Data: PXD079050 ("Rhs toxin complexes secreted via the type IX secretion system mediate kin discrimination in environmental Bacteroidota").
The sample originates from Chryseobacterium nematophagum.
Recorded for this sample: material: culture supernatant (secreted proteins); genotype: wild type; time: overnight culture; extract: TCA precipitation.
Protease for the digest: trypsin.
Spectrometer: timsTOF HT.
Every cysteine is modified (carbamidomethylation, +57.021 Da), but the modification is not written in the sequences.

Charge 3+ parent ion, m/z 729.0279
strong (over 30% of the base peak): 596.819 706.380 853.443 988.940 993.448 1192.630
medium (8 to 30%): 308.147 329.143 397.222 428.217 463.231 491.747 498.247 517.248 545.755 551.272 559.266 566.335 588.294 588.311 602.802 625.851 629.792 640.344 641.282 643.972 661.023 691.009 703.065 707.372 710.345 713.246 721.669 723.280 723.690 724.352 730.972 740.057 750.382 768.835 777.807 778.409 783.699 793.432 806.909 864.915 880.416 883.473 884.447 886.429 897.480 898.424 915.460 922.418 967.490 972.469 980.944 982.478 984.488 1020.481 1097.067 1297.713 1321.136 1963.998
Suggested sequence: AGHWVQAENPIEFMEVVTK - good
Modified residues: none
Molecular formula: C99H149N25O29S
Error: -2.5 ppm
Bonds covered: 7 of 18
Protein match: Alpha/beta fold hydrolase (D1632_07800, A0A3M7L9U5)
Precursor neutral mass: 2184.062 Da
Order not fixed by the main ion series: A1-V5, Q6-A7, E8-N9, M14-K19
Peak annotations: {"y10": 1192.630, "b9": 993.448, "y7": 853.443, "y10(2+)": 596.819, "y6": 706.380, "y8": 982.478, "QAE internal": 329.143, "b7": 750.382, "y10-NH3(2+)": 588.311, "b10(2+)": 545.755, "y17-NH3(2+)": 1020.481, "b5": 551.272, "y8(2+)": 491.747}